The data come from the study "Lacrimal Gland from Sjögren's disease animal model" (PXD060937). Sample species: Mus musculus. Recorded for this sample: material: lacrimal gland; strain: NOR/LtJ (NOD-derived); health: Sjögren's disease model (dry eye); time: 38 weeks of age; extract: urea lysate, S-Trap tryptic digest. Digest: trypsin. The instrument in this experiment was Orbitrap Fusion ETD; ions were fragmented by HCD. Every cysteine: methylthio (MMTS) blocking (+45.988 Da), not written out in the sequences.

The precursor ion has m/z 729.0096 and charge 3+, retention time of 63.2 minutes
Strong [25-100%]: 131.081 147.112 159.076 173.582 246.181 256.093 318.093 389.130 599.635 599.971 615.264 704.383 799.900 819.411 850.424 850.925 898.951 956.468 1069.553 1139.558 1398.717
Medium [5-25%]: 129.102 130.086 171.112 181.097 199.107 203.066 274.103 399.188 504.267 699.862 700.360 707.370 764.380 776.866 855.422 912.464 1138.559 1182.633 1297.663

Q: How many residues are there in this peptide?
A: 20 residues long.

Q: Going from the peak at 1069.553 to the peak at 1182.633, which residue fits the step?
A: The residue mass of leucine or isoleucine (L/I) is 113.084, which matches the gap of 113.080.

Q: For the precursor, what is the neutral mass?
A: That works out to 2184.007 Da: (m/z − 1.00728) × 3.

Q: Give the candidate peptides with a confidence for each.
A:
#1 ASDDPTAETDIIHDTVEEVK: 99%

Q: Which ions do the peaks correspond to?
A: 129.102 [y1-H2O], 130.086 [y1-NH3], 131.081 [a2], 147.112 [y1], 159.076 [b2], 171.112 [int(PT-CO)], 181.097 [int(PT-H2O)], 199.107 [int(PT)], 203.066 [int(SD)], 246.181 [y2], 256.093 [b3-H2O], 274.103 [b3], 318.093 [int(SDD)], 389.130 [b4], 399.188 [int(PTAE)], 504.267 [y4], 615.264 [int(PTAETD)], 699.862 [y12++], 700.360 [y12++ isotope], 704.383 [y6], 764.380 [y13++], 799.900 [y14++], 819.411 [y7], 850.424 [y15++], 850.925 [y15++ isotope], 898.951 [y16++], 956.468 [y8], 1069.553 [y9], 1182.633 [y10], 1297.663 [y11], 1398.717 [y12]

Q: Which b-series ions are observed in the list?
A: b2, b3 and b4.

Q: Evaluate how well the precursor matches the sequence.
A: m/z calculated: 729.0096. Resulting error: 0.0 ppm.

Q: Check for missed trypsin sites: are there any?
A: No site was missed.

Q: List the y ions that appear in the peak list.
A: y1, y2, y4, y6, y7, y8, y9, y10, y11, y12, y13, y14, y15 and y16.